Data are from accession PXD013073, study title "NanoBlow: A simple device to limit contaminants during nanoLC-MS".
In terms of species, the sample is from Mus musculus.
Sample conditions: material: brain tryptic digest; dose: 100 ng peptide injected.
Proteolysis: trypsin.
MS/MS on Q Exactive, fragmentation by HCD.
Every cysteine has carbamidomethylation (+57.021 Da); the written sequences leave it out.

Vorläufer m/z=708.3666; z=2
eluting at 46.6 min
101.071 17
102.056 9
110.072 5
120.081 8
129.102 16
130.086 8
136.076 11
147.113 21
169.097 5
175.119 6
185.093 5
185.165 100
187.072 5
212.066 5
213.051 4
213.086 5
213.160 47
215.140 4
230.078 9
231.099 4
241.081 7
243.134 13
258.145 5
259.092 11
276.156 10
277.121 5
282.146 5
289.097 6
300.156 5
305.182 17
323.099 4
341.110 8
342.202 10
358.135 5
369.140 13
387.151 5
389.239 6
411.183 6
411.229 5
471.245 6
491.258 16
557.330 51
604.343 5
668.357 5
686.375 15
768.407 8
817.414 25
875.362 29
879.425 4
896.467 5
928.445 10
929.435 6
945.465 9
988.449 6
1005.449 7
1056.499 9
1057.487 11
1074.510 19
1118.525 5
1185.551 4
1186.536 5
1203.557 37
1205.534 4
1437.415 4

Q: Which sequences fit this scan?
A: VIEEQMEPALEK
P(correct): 0.99
Next best: n/a

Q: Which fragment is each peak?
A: y1+ at 147.113; y2+ at 276.156; y3+ at 389.239; y5+ at 557.330; y6+ at 686.375; y7+ at 817.414; y8+ at 945.465; y9+ at 1074.510; y10+ at 1203.557; b2+ at 213.160; b3+ at 342.202; b4+ at 471.245; y1-H2O+ at 129.102; y1-NH3+ at 130.086; y2-H2O+ at 258.145; y6-H2O+ at 668.357; y8-NH3+ at 928.445; y9-H2O+ at 1056.499; y9-NH3+ at 1057.487; y10-H2O+ at 1185.551; y10-NH3+ at 1186.536; a2+ at 185.165; int. PA at 169.097; int. IE-CO at 215.140; int. EE-CO at 231.099; int. EE-H2O at 241.081; int. IE at 243.134; int. EE at 259.092; int. EEQ-H2O at 369.140; int. EEQ at 387.151; imm Q at 101.071; imm E at 102.056
Probable co-eluting peptide: DNQCQYIWGTK (2+, m/z 706.82): b2+ at 230.078; y3+ at 305.182; b3+ at 358.135; y4+ at 491.258; y5+ at 604.343